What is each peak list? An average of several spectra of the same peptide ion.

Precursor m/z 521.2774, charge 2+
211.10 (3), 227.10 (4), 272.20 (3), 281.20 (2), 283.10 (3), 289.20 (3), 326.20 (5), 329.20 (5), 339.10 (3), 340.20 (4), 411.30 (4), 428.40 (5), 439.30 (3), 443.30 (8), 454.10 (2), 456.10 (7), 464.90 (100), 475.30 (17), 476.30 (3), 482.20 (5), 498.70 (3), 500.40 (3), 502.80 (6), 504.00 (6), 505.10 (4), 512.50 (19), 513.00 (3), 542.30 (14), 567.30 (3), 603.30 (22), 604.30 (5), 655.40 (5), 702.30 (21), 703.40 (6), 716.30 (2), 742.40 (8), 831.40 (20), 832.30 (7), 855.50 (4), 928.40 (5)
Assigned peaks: 289.20: y2+, 475.30: y3+, 603.30: y4+, 702.30: y5+, 831.40: y6+, 928.40: y7+, 464.90: y7++, 211.10: b2+, 340.20: b3+, 439.30: b4+, 567.30: b5+, 272.20: y2-NH3+, 411.30: a4+, 512.50: prec-H2O++, 476.30: y3+ M+1, 604.30: y4+ M+1, 703.40: y5+ M+1, 832.30: y6+ M+1
Top candidate: LPEVQWNR, probability 99%
Formula: C47H72N14O13
Share of listed intensity explained: 70%
Bonds covered: 6 of 7
From protein: 1,3-beta-glucan synthase component bgs4 (bgs4, O74475)
Organism: Schizosaccharomyces pombe

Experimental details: Sample: Schizosaccharomyces pombe. Fragmentation method: CID. Fragment masses are of low resolution, good to about 0.5 m/z.